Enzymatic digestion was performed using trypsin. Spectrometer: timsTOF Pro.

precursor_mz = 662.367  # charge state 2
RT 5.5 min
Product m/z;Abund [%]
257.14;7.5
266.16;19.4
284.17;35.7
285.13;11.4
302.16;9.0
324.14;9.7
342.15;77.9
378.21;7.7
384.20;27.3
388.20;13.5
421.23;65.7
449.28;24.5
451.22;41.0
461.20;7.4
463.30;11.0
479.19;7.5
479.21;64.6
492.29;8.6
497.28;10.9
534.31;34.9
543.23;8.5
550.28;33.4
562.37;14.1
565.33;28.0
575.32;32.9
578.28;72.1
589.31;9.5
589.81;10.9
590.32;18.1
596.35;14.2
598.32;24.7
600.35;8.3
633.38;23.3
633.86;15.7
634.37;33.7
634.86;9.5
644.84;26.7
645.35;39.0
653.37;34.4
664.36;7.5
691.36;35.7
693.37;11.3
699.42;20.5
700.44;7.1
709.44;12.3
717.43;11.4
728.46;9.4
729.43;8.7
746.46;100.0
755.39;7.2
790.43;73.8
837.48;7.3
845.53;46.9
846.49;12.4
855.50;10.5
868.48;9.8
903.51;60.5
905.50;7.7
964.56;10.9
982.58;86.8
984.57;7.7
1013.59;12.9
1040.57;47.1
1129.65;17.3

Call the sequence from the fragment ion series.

Given a precursor m/z of 662.367 and a charge of 2+, the neutral mass equals 1322.719 Da.

Here is the y series, read from the C-terminus and starting from water plus a proton (19.018):
y2 284.17: +265.15 = possibly H + K
y3 421.23: +137.06 = H
y4 534.31: +113.08 = L/I
y5 633.38: +99.07 = V
y6 746.46: +113.08 = L/I
y7 845.53: +99.07 = V
y8 982.58: +137.05 = H
y9 1129.65: +147.07 = F
What is left from the last y ion to MH+: 194.08 = possibly G + H

b ions in order from the N-terminus, measured from a proton (1.007):
b 342.15: +341.14 = residues left unassigned
b 479.21: +137.06 = H
b 578.28: +99.07 = V
b 691.36: +113.08 = L/I
b 790.43: +99.07 = V
b 903.51: +113.08 = L/I
b 1040.57: +137.06 = H
The gap from the last b ion to the whole peptide (MH+, less water) is 265.15, which corresponds to possibly H + K

These singly charged ions give only part of the sequence: [194.08]FHVLVLH[265.15]. L is written for L/I.

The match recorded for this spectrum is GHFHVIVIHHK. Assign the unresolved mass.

194.08 Da is GH, whose residues add up to 194.080.
265.15 Da is HK, whose residues add up to 265.154.
Peptide mass: 1322.736 Da (calculated).

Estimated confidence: 99%
What each peak is: 746.46 = y6+; 982.58 = y8+; 342.15 = b3+; 790.43 = b7+; 578.28 = b5+; 421.23 = y3+; 479.21 = b4+; 903.51 = b8+; 1040.57 = b9+; 845.53 = y7+; 451.22 = a4+; 691.36 = b6+; 284.17 = y2+; 534.31 = y4+; 653.37 = prec-H2O++; 550.28 = a5+; 565.33 = y9++; 384.20 = internal FHV; 449.28 = internal HVIV; 633.38 = y5+; 266.16 = y2-H2O+; 1129.65 = y9+; 633.86 = y10++; 285.13 = internal HF; 463.30 = internal IVIH; 589.81 = b10++ 13C; 497.28 = internal FHVI; 324.14 = b3-H2O+; 589.31 = b10++; 729.43 = y6-NH3+; 257.14 = internal HF-CO; 461.20 = b4-H2O+